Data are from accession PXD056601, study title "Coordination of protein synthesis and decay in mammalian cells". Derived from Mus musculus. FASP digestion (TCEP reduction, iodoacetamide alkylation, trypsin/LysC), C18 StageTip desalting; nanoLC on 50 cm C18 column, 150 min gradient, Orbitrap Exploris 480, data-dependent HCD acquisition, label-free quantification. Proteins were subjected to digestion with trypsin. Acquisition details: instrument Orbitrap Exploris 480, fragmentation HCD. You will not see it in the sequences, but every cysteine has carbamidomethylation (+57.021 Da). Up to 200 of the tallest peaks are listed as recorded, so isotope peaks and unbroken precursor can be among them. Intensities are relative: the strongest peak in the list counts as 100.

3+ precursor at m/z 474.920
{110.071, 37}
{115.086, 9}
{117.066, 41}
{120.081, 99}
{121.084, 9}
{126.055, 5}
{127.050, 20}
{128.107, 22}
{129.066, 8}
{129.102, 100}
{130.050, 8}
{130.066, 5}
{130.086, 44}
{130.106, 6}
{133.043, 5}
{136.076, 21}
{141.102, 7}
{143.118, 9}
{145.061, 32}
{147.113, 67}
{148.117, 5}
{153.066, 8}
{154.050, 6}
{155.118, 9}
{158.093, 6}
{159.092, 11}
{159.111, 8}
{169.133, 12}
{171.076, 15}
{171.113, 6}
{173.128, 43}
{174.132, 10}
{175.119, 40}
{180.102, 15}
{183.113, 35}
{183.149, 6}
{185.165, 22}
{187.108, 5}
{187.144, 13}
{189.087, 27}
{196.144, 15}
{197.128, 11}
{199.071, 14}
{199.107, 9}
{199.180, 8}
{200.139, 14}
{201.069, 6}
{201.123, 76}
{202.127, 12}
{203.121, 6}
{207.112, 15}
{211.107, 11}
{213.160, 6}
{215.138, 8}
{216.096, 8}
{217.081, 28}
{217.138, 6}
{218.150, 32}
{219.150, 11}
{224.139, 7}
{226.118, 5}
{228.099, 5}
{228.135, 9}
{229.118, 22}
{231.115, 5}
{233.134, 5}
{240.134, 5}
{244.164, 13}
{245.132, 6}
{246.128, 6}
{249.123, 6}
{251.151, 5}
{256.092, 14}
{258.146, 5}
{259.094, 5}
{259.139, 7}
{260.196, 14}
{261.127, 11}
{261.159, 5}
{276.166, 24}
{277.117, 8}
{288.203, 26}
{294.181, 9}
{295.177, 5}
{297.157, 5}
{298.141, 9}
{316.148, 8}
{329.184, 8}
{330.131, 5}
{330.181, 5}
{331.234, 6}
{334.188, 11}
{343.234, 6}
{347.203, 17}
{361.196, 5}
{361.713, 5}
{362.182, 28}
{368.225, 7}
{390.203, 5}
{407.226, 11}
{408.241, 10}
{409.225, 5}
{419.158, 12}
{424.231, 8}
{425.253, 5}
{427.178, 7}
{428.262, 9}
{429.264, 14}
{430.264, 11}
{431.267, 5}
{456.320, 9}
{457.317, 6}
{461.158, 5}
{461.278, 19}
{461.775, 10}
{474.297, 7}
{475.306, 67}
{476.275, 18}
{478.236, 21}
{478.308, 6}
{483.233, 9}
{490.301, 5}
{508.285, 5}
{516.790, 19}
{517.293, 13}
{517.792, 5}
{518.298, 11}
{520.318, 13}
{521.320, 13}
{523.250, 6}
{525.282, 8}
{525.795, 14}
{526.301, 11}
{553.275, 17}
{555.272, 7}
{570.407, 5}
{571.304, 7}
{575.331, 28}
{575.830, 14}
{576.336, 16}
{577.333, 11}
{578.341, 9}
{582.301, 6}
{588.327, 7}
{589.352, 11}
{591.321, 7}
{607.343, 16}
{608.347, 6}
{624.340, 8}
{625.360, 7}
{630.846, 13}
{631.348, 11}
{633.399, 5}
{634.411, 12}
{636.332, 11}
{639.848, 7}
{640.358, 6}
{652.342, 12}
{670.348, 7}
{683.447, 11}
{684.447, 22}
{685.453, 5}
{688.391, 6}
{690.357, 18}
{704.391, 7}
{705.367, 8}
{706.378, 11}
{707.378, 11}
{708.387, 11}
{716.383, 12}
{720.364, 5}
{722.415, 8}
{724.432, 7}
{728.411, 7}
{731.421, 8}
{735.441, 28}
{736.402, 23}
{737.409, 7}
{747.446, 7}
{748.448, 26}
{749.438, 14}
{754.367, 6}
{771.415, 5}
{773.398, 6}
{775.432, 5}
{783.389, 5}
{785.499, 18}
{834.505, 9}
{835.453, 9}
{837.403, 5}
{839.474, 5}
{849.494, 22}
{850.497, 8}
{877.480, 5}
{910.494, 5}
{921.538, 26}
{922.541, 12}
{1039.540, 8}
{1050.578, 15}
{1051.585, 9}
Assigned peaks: [(147.113, "y1 +K"), (218.150, "y2 +A"), (331.234, "y3 +L"), (607.343, "y5 +EF"), (735.441, "y6 +K"), (368.225, "y6^2+"), (834.505, "y7 +V"), (921.538, "y8 +S"), (461.278, "y8^2+"), (1050.578, "y9 +E"), (525.795, "y9^2+"), (575.331, "y10^2+ +V"), (639.848, "y11^2+ +E"), (145.061, "b2 +GS"), (129.102, "y1-H2O"), (130.086, "y1-NH3"), (200.139, "y2-H2O"), (201.123, "y2-NH3"), (516.790, "y9-H2O^2+"), (630.846, "y11-H2O^2+"), (127.050, "b2-H2O"), (256.092, "b3-H2O"), (117.066, "a2"), (298.141, "int(SEV-H2O)"), (316.148, "int(SEV)"), (390.203, "int(EFL)"), (518.298, "int(KEFL)"), (120.081, "F immonium"), (121.084, "F immonium isotope"), (148.117, "y1 isotope"), (202.127, "y2-NH3 isotope"), (461.775, "y8^2+ isotope"), (517.293, "y9-H2O^2+ isotope"), (517.792, "y9-H2O^2+ 2nd isotope"), (526.301, "y9^2+ isotope"), (575.830, "y10^2+ isotope"), (576.336, "y10^2+ 2nd isotope"), (608.347, "y5 isotope"), (631.348, "y11-H2O^2+ isotope"), (922.541, "y8 isotope"), (1051.585, "y9 isotope")]
Candidate: GSEVESVKEFLAK, 0.99
Modifications: none
Formula: C63H103N15O22
Calculated mass: 1421.7402 Da
Bonds covered: 10 of 12
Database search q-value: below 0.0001
Source protein: cAMP-dependent protein kinase catalytic subunit beta (Prkacb, P68181)
Species: Mus musculus
Measured neutral mass: 1421.738 Da